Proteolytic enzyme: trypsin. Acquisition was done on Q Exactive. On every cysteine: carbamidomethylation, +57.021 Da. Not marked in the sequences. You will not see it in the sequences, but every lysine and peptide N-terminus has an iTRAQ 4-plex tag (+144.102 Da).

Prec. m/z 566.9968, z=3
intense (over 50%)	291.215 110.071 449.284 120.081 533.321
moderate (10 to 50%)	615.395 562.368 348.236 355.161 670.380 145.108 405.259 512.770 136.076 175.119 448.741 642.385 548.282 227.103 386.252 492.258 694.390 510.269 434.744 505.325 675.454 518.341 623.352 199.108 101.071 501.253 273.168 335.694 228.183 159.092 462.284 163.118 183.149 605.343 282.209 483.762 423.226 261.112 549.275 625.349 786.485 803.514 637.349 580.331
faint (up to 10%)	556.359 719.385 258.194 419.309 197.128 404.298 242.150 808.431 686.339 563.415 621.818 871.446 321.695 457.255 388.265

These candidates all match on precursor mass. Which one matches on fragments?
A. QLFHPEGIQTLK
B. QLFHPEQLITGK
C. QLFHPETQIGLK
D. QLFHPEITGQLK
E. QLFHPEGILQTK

B, sequence QLFHPEQLITGK. b and y ion matches: 9 for A, 13 for B, 9 for C, 9 for D and 8 for E.

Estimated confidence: 0.99
Peak identities: {"101.071": "Q immonium", "110.071": "H immonium", "120.081": "F immonium", "145.108": "cleaved tag", "199.108": "int(PE-CO)", "227.103": "int(PE)", "242.150": "int(QL)", "273.168": "b1", "291.215": "y1", "335.694": "b4^2", "348.236": "y2", "355.161": "int(PEQ)", "386.252": "b2", "448.741": "b6^2", "449.284": "y3", "505.325": "a3", "512.770": "b7^2", "533.321": "b3", "562.368": "y4", "642.385": "a4", "670.380": "b4", "675.454": "y5", "786.485": "y6-NH3", "803.514": "y6"}